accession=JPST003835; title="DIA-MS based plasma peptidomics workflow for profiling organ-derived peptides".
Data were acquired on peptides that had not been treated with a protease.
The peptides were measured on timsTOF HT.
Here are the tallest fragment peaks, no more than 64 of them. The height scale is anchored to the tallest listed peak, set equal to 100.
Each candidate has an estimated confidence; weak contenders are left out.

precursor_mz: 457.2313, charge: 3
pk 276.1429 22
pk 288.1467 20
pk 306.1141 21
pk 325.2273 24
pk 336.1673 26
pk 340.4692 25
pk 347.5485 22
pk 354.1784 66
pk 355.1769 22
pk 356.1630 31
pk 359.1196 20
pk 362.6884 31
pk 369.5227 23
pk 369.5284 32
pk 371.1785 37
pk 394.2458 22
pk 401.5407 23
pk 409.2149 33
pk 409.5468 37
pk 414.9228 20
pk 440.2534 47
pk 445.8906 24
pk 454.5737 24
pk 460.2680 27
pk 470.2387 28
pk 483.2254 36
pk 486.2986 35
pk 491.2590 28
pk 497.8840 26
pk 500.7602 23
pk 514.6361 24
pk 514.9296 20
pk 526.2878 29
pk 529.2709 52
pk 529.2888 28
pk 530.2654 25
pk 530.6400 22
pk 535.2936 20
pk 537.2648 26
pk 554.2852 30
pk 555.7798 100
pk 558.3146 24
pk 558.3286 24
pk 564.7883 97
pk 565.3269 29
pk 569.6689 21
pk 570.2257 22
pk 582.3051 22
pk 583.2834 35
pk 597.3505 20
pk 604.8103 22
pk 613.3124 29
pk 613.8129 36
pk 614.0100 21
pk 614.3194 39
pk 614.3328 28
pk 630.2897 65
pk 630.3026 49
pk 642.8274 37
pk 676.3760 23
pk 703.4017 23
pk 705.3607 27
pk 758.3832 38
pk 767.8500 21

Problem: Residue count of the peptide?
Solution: It has 13 residues.

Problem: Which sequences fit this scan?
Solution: SGPAGELKFEPHT
Chance of being right: 99%

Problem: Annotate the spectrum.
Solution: y(3)-H2O 336.1673, y(3) 354.1784, y(6)-NH3^2 371.1785, y(11)^3 409.2149, y(11)^3 isotope 409.5468, y(4) 483.2254, y(8)^2 500.7602, y(9)^2 529.2709, y(10)-H2O^2 555.7798, y(10)^2 564.7883, y(11)^2 613.3124, y(11)^2 isotope 613.8129, y(11)^2 2nd isotope 614.3194, y(5) 630.2897, y(6) 758.3832